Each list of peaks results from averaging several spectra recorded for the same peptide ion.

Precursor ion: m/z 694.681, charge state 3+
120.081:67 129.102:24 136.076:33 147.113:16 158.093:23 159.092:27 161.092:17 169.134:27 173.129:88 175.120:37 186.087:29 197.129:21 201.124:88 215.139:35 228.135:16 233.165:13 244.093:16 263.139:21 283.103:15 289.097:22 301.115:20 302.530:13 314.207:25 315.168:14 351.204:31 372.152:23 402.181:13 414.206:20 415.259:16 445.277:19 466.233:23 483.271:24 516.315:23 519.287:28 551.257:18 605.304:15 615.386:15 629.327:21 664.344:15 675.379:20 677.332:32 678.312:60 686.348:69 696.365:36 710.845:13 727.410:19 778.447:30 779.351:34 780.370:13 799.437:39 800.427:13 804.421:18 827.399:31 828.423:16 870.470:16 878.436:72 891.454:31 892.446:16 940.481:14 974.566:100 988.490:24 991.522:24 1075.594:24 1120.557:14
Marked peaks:
* 175.120 = y1
* 519.287 = y5
* 675.379 = y7
* 804.421 = y8
* 891.454 = y9
* 158.093 = y1-NH3
* 629.327 = y13-NH3++
* 686.348 = y14-H2O++
* 136.076 = Y immonium
* 892.446 = y9 13C
Interpretation: C(cam)YGAIKDAQALSEGVVASSR [90%]
Formula: C87H144N26O31S
Share of listed intensity explained: 17%
Cleavages seen: 5 of 19

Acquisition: Organism(s): Escherichia coli. The fragments were produced by HCD.